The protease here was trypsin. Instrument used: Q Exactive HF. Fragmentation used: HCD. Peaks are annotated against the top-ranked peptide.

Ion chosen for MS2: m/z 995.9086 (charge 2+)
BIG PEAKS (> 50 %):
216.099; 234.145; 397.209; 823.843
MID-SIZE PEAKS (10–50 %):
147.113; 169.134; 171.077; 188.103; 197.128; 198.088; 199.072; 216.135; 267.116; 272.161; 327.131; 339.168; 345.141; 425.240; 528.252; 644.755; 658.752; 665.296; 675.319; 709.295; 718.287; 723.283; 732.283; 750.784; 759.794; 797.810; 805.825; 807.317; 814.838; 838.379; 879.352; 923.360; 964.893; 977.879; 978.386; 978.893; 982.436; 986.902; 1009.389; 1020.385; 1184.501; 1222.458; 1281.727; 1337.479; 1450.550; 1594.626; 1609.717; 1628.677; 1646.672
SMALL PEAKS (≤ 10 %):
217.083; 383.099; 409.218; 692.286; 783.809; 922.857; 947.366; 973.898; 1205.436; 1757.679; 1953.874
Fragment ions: y1 +K (147.113), y2 +S (234.145), y3 +Y (397.209), y4 +M (528.252), y5 +F (675.319), y6 +Y (838.379), y8 +GS (982.436), y10 +SD (1184.501), y11 +D[Cation:K] (1337.479), y12 +L (1450.550), y14 +PV (1646.672), y14^2 (823.843), b2 +NT (216.099), b3 +E (345.141), b9 (1009.389), b14 (1594.626), b15 +Y (1757.679), y2-H2O (216.135), y14-H2O (1628.677), y14-H2O^2 (814.838), y15-H2O^2 (879.352), b2-H2O (198.088), b2-NH3 (199.072), b3-H2O (327.131), a2 (188.103), precursor-H2O^2 (986.902), PV-CO internal (169.134), PV internal (197.128)
Suggested sequence: NTEPVLDSDGSYFMYSK and a potassium ion in place of a proton (+37.956 Da), position not fixed by the fragments (90%)
Neutral mass: 1989.803 Da